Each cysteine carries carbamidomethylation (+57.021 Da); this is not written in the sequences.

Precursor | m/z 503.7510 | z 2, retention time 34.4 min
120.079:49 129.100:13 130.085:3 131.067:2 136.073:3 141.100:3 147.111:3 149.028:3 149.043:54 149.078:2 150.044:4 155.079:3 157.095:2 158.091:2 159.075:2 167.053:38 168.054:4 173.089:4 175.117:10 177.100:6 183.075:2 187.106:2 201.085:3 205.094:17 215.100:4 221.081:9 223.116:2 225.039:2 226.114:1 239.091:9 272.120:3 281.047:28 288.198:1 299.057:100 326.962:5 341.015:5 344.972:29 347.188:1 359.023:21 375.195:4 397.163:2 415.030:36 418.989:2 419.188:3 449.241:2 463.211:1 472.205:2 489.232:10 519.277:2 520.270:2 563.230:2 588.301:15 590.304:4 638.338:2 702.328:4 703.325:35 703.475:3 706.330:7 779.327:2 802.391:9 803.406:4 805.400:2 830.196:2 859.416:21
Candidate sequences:
- FGVDVNAER: very strong
Formula: C43H67N13O15; Theoretical neutral mass: 1005.4880 Da; Mass error: -0.5 ppm; Precursor neutral mass: 1005.487 Da
Fragment matches: 120.079 is Imm-F; 158.091 is y1-NH3; 175.117 is y1; 177.100 is a2; 205.094 is b2; 272.120 is internal GVD; 375.195 is y3; 419.188 is b4; 472.205 is y4-NH3; 489.232 is y4; 588.301 is y5; 703.325 is y6; 802.391 is y7; 859.416 is y8

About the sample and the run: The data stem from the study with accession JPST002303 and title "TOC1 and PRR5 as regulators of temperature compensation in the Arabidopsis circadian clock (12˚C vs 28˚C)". Sampled organism(s): Arabidopsis thaliana. Digested with trypsin. Precursors were fragmented using HCD; instrument: Orbitrap Exploris 480.